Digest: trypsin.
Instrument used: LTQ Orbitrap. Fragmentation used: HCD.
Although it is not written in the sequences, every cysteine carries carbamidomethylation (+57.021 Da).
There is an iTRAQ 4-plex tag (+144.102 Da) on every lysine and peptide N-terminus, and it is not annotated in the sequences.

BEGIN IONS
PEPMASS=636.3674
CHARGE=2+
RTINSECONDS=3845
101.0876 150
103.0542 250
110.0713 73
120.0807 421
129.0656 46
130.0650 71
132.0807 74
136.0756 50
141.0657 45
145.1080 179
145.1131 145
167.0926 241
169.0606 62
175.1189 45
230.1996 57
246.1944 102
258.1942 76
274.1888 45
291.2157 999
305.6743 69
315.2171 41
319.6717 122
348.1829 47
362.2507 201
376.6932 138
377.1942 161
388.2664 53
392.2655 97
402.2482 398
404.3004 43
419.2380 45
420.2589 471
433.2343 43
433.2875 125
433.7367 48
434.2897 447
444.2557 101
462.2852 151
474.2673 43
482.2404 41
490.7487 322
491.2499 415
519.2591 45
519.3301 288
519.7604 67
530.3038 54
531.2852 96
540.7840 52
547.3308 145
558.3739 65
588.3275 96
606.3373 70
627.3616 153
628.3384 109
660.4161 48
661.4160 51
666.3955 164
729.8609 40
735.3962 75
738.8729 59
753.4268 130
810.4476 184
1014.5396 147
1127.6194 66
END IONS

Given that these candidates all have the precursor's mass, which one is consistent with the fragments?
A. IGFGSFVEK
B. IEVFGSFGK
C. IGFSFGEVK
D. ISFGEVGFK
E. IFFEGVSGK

Result: A, IGFGSFVEK. The counts of b and y ions that match are 11 for A, 3 for B, 7 for C, 3 for D and 3 for E.

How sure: 99%
Peak identities:
291.2157,y1
420.2589,y2
519.3301,y3
666.3955,y4
753.4268,y5
810.4476,y6
1014.5396,y8
258.1942,b1
315.2171,b2
462.2852,b3
606.3373,b5
274.1888,y1-NH3
402.2482,y2-H2O
588.3275,b5-H2O
735.3962,b6-H2O
230.1996,a1
434.2897,a3
627.3616,p-H2O 2+
120.0807,immonium F
145.1080,intact tag